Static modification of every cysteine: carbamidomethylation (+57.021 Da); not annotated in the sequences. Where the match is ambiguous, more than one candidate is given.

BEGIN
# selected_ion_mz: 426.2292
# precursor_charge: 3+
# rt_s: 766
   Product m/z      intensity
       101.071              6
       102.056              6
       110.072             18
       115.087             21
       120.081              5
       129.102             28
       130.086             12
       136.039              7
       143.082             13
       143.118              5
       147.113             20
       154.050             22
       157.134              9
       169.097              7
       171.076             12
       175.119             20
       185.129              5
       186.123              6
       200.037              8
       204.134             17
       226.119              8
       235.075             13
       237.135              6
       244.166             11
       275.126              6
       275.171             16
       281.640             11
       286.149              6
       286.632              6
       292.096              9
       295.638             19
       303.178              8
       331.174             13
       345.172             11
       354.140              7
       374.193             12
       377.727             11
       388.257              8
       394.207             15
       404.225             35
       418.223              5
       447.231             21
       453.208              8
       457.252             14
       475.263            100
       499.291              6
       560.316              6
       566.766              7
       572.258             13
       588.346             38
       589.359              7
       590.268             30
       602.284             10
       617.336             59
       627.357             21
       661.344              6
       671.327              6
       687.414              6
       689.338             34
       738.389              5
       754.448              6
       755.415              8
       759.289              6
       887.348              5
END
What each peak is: y1 +R = 175.119; y2 +Q = 303.178; y3 +T = 404.225; y4 +A = 475.263; y5 +I = 588.346; y6 +V = 687.414; b2 +VH = 237.135; b3 +H = 374.193; b5 +SE = 590.268; b5²⁺ = 295.638; b6 +V = 689.338; b6²⁺ = 345.172; y2-NH3 = 286.149; y4-H2O = 457.252; b5-H2O = 572.258; b5-H2O²⁺ = 286.632; b6-H2O = 671.327; a6 = 661.344; internal IA-CO = 157.134; internal IA = 185.129; internal HH = 275.126; internal HSE = 354.140; internal HSEV = 453.208; Imm-Q = 101.071; Imm-E = 102.056; Imm-H = 110.072
Top candidate: VHHSEVIATQR, probability 99%
Mods: none
Theoretical neutral mass: 1275.6684 Da
Precursor mass error: -2.0 ppm
Cleavages seen: 8 of 10
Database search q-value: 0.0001
From protein: Phosphoenolpyruvate carboxylase (ppc, A0ABX6EIP3)
Neutral mass: 1275.666 Da
Residues the ladder does not order: V1-H2, S4-E5
Likely also present: SM(ox)GLGQSR (2+, m/z 426.20): b2 = 235.075; b3 = 292.096; y4 = 447.231; y5 = 560.316; y6 = 617.336

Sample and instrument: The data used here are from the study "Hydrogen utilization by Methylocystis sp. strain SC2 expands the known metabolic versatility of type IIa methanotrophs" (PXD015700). Sample source (organism): Methylocystis hydrogenophila. The study tests whether the type IIa methanotroph Methylocystis sp. strain SC2 can use hydrogen together with methane to raise biomass and protein yield. Cultures were grown at different CH4/O2 ratios with or without added H2, and their proteomes were compared by label-free proteomics. Recorded for this sample: strain: SC2; material: cells. Digested with trypsin. The instrument in this experiment was Q Exactive.